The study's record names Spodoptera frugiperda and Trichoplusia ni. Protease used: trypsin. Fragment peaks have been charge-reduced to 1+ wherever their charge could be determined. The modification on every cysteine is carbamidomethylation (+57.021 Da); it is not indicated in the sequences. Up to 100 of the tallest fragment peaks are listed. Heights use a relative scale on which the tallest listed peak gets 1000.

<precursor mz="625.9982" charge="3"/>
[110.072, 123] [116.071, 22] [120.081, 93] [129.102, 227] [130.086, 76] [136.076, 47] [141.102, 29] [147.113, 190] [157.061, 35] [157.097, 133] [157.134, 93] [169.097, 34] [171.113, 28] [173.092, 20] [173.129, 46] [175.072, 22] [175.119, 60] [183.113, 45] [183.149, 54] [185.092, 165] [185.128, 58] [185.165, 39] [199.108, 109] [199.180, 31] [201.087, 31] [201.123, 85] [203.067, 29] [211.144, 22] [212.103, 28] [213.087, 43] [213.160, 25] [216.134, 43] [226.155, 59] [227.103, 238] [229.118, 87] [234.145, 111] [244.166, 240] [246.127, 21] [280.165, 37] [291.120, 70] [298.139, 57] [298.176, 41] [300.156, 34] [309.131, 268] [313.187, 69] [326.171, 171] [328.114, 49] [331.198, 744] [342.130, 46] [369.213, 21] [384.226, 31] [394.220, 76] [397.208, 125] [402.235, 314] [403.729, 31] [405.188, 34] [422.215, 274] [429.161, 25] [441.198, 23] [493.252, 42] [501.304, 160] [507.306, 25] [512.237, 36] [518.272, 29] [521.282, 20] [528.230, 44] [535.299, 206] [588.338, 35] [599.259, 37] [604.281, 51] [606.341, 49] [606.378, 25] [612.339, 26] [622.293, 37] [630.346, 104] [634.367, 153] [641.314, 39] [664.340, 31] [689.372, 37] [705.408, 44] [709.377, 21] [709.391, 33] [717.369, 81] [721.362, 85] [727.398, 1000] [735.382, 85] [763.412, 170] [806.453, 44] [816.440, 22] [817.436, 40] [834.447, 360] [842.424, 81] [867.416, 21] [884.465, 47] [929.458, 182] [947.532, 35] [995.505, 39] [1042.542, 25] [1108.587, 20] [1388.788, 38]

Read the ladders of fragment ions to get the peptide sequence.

The precursor, m/z 625.9982 with charge state 3+, has neutral mass 1874.973 Da.

y series read C-terminus first; origin at water plus a proton (19.018):
y1 147.113: +128.095 = K
y2 234.145: +87.032 = S
y3 331.198: +97.053 = P
y4 402.235: +71.037 = A
y5 501.304: +99.069 = V
y6 630.346: +129.042 = E
y7 727.398: +97.052 = P
y8 842.424: +115.026 = D
y9 929.458: +87.034 = S
y10 1042.542: +113.084 = L/I
The last y ion falls 833.44 short of MH+, which corresponds to an open gap

We read the b series from the N-terminus, starting from a proton (1.007):
b(n) 309.131: +308.124 = an open gap
b(n) 422.215: +113.084 = L/I
b(n) 535.299: +113.084 = L/I
b(n) 634.367: +99.068 = V
b(n) 763.412: +129.045 = E
b(n) 834.447: +71.035 = A
b(n) 947.532: +113.085 = L/I

These steps get as far as [308.124 Da]LLVEALSDPEVAPSK, leaving the gaps open. Each L may be isoleucine.

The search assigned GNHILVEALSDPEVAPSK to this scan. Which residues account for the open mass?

308.124: GNH, 308.123 by calculation
Its calculated mass is 1874.974 Da, and the precursor gives 1874.973.

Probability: 99%
Peaks accounted for: immonium H (110.072), y1-H2O (129.102), y1-NH3 (130.086), int. AP-CO (141.102), y1 (147.113), y3-H2O^2+ (157.097), int. AL-CO (157.134), int. AP (169.097), int. VA (171.113), int. EA-CO (173.092), int. LS-CO (173.129), int. SD-CO (175.072), int. LS-H2O (183.113), int. PS (185.092), int. AL (185.128), int. LV-CO (185.165), int. PE-CO (199.108), int. EA (201.087), int. LS (201.123), int. SD (203.067), int. DP (213.087), int. LV (213.160), y2-H2O (216.134), int. PE (227.103), int. VE (229.118), y2 (234.145), b3-H2O (291.120), int. VEA (300.156), b3 (309.131), y3-H2O (313.187), int. PEV (326.171), y3 (331.198), int. DPE (342.130), y4-H2O (384.226), a4 (394.220), int. PEVA (397.208), y4 (402.235), b4-NH3 (405.188), b4 (422.215), int. SDPE (429.161), int. DPEV (441.198), y5 (501.304), a5 (507.306), b5-NH3 (518.272), b5 (535.299), y6-H2O (612.339), y6 (630.346), b6 (634.367), y7-H2O (709.391), y7 (727.398), b7 (763.412), a8 (806.453), b8-H2O (816.440), b8 (834.447), y8 (842.424), y9 (929.458), b9 (947.532), y10 (1042.542)